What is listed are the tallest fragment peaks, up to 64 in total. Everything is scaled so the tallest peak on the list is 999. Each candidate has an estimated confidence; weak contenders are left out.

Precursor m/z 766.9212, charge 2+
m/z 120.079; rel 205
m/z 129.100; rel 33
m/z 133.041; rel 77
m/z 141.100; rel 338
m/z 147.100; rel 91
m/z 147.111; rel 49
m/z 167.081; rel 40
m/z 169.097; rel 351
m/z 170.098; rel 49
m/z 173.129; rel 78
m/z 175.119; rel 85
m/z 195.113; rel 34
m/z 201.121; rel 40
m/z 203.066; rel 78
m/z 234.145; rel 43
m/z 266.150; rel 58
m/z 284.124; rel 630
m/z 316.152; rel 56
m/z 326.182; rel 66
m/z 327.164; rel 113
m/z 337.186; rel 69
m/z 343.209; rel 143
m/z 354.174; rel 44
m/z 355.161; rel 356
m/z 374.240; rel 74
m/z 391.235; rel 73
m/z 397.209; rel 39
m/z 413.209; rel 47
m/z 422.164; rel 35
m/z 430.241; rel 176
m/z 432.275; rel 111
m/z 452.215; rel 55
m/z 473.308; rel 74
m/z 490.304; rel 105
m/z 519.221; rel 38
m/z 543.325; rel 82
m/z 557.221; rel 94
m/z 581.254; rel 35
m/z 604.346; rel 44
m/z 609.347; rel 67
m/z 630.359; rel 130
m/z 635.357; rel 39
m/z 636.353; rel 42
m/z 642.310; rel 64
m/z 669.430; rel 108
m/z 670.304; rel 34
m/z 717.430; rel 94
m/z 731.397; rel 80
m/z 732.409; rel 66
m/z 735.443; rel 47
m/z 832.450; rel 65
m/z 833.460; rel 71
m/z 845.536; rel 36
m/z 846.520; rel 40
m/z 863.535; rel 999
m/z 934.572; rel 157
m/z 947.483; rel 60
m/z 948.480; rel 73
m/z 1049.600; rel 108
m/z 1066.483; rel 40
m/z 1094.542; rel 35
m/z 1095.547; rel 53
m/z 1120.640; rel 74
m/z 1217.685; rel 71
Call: SDLPADAPPPVVNIK (prob. 0.99)
Calculated monoisotopic mass: 1531.8246 Da; Mass error: +2.1 ppm; Explained intensity: 51%; Backbone bonds with an ion: 10 of 14; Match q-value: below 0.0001; Observed mass: 1531.828 Da; Stretches of unproven order: S1-D2, P10-V11, N13-I14
Peak assignments: 147.111 [y1], 203.066 [b2], 266.150 [int(APP)], 284.124 [int(PAD)], 316.152 [b3], 355.161 [int(PADA)], 374.240 [y3], 391.235 [int(PPPV)], 397.209 [int(DLPA)], 432.275 [y8 2+], 452.215 [int(PADAP)], 473.308 [y4], 490.304 [int(PPPVV)], 581.254 [b6-H2O], 604.346 [int(PPPVVN)], 609.347 [y12 2+], 642.310 [a7], 669.430 [y6], 670.304 [b7], 863.535 [y8], 934.572 [y9], 1049.600 [y10], 1120.640 [y11], 1217.685 [y12]

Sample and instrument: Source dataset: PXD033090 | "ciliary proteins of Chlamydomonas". The sample is from Chlamydomonas reinhardtii. Cilia isolated by pH shock deciliation and sucrose gradient; RIPA lysis, acetone precipitation, reduction/alkylation, trypsin digestion in SDC; nano-LC C18 (EASY-nLC1200) on Q Exactive HF-X, DDA top 20 HCD; label-free quantification. Conditions of this sample: strain: 21gr (CC-1690, mt+); genotype: wild type; material: cilia. Protease for the digest: trypsin. Method used for fragmentation: HCD.